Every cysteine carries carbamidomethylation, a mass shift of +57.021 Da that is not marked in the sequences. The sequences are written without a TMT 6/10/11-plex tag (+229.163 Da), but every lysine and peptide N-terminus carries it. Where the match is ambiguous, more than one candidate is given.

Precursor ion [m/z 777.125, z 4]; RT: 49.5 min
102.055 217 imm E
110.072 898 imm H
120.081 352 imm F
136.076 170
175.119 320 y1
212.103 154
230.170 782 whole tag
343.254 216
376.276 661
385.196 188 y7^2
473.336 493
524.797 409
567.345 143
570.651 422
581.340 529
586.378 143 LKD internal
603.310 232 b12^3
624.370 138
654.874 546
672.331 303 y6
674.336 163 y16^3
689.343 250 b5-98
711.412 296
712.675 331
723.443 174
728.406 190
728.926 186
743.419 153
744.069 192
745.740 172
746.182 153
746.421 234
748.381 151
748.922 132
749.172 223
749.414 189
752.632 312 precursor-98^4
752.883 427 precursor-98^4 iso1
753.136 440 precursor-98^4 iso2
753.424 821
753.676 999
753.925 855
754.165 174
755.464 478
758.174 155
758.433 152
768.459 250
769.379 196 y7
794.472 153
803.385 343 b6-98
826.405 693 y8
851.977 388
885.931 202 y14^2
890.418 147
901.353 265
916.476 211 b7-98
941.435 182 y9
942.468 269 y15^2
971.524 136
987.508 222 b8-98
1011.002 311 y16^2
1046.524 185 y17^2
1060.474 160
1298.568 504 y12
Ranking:
1. FGS[+79.9663]ADNIAHLKDPMEDGPPEEAAR (almost certain, 99%)
Modified residues: phosphorylation on S3; Formula: C125[13C]8H208N33[15N]2O46PS; Calculated mass: 3104.4680 Da; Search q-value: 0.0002; Organism: Mus musculus; Measured neutral mass: 3104.471 Da; Stretches of unproven order: F1-I7, K11-D12, P13-E15, P19-A23

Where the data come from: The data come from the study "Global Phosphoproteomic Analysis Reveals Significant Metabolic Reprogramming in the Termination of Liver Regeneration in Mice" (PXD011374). Sample species: Mus musculus. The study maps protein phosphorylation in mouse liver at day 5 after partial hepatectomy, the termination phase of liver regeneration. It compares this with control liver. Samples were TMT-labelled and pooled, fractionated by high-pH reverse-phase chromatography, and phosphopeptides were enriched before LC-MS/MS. Conditions of this sample: material: liver; extract: phosphopeptides (IMAC enrichment). The digestion used trypsin. These are HCD spectra acquired on Q Exactive Plus.